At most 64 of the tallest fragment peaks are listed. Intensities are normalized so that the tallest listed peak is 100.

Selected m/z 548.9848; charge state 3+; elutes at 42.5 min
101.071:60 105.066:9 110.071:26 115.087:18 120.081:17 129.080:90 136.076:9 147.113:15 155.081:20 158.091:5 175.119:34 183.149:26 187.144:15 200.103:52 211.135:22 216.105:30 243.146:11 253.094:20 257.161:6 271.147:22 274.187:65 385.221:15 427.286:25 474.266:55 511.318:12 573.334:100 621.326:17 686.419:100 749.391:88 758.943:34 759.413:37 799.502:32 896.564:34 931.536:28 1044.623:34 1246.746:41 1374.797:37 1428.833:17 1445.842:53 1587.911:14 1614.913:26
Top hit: no confident match
Measured neutral mass: 1643.933 Da

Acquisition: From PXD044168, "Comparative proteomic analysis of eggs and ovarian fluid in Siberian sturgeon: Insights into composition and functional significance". Sample from Acipenser baerii. For digestion, trypsin was used. The measurements were made on Orbitrap Exploris 480.